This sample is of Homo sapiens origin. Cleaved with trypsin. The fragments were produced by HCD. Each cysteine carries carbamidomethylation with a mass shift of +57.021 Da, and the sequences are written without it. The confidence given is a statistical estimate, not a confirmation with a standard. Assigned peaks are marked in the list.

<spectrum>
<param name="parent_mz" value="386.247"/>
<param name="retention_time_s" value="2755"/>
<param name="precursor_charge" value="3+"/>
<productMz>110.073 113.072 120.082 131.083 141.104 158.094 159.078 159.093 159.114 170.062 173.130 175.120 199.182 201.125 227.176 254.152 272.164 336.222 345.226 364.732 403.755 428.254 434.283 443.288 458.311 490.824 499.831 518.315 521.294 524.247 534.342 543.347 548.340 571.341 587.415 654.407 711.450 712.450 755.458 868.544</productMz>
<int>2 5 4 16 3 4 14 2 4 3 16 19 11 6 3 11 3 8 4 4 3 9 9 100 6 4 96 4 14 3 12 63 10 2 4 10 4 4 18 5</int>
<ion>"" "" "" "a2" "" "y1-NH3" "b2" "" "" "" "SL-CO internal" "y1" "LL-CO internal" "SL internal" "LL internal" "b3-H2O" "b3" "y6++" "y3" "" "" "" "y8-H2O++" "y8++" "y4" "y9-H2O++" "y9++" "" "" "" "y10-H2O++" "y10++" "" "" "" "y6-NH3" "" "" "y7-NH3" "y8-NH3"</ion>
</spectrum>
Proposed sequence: ASLLTGRLGLR
Certainty: 99%
Other candidates: -
Mods: none
Theoretical neutral mass: 1155.7088 Da
Share of listed intensity explained: 84%
Bonds covered: 7 of 10
Species: Homo sapiens
Stretches of unproven order: L4-T5, G6-R7, G9-L10